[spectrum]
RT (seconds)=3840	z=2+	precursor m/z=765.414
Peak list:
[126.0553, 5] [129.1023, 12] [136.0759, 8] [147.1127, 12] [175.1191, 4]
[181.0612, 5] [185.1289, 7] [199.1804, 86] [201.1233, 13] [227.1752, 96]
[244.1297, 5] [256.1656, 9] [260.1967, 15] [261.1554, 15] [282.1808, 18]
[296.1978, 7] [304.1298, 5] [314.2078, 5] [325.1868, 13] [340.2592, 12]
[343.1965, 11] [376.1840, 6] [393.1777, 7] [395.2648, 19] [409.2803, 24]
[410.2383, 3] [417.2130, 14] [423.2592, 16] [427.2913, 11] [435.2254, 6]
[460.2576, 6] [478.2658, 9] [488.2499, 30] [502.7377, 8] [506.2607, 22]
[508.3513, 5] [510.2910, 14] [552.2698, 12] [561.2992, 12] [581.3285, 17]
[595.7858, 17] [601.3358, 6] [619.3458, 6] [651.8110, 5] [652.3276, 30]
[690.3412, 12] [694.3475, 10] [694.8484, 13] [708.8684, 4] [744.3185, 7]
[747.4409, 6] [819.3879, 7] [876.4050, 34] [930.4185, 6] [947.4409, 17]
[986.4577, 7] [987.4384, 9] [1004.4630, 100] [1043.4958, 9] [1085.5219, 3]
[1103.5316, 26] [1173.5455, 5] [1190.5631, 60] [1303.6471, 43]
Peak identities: y1 +K = 147.1127 | y2 +N = 261.1554 | y3 +D = 376.1840 | y5 +GK = 561.2992 | y6 +E = 690.3412 | y7 +E = 819.3879 | y8 +G = 876.4050 | y9 +A = 947.4409 | y10 +G = 1004.4630 | y10(2+) = 502.7377 | y11 +V = 1103.5316 | y11(2+) = 552.2698 | y12 +S = 1190.5631 | y12(2+) = 595.7858 | y13 +I = 1303.6471 | y13(2+) = 652.3276 | y14(2+) +I = 708.8684 | b2 +II = 227.1752 | b3 +I = 340.2592 | b4 +S = 427.2913 | y1-H2O = 129.1023 | y2-NH3 = 244.1297 | y9-NH3 = 930.4185 | y10-H2O = 986.4577 | y10-NH3 = 987.4384 | y11-H2O = 1085.5219 | y12-NH3 = 1173.5455 | b4-H2O = 409.2803 | b5-H2O = 508.3513 | a2 = 199.1804 | IS internal = 201.1233 | IIS-H2O internal = 296.1978 | IIS internal = 314.2078
Matches:
  IIISVGAGEEGKDNK, firm
Formula: C65H112N18O24
Monoisotopic mass: 1528.8097 Da
Explained intensity: 69%
Backbone bonds with an ion: 13 of 14
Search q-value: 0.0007

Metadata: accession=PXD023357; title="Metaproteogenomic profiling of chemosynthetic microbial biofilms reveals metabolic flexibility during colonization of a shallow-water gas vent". Sample conditions: organism: microbial mat metagenome (Epsilon- and Gammaproteobacteria); material: filamentous microbial biofilm; setting: shallow-water marine gas vent, about 3 m depth; extract: total protein, Laemmli buffer and urea, in-gel trypsin digest; method: label-free nanoLC-MS/MS, C18, Q Exactive HF, data-dependent acquisition. Proteolysis: trypsin.